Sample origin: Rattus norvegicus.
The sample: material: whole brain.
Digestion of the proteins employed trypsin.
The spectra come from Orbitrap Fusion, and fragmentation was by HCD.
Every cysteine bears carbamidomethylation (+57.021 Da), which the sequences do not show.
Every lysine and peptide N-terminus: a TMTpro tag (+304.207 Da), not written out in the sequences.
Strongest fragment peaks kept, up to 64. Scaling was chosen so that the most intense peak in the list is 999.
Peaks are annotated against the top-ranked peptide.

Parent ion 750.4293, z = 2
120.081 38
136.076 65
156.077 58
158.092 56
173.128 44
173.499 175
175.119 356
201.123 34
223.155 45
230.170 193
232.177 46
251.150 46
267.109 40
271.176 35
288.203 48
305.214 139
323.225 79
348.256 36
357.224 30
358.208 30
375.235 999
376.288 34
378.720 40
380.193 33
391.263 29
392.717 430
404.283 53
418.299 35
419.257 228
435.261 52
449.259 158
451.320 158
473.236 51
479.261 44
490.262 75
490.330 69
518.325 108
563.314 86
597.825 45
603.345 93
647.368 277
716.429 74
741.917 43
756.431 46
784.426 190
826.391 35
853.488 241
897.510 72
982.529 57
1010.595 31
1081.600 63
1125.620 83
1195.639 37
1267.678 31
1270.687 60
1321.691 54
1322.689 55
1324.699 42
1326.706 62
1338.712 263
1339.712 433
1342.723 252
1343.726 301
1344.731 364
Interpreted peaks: y1 (175.119) | y2 (288.203) | y3 (375.235) | y4 (490.262) | y5 (603.345) | y6 (716.429) | y7 (853.488) | y8 (982.529) | y9 (1081.600) | b1 (419.257) | b2 (518.325) | b3 (647.368) | b4 (784.426) | b5 (897.510) | b5^2 (449.259) | b6 (1010.595) | b7 (1125.620) | b7^2 (563.314) | y1-NH3 (158.092) | y2-NH3 (271.176) | y3-H2O (357.224) | y3-NH3 (358.208) | y4-NH3 (473.236) | b8-H2O^2 (597.825) | a1 (391.263) | a2 (490.330) | a4 (756.431) | p-NH3^2 (741.917) | SL-CO internal (173.128) | SL internal (201.123) | HI-CO internal (223.155) | HI internal (251.150) | EH internal (267.109) | EHI internal (380.193) | VEHI internal (479.261) | whole tag (305.214)
ID: NVEHIIDSLR
Certainty: 0.99
Mods: only the fixed ones
Calculated mass: 1498.8428 Da
Mass error: +0.8 ppm
Source protein: NAD kinase 2, mitochondrial (Nadk2, Q1HCL7)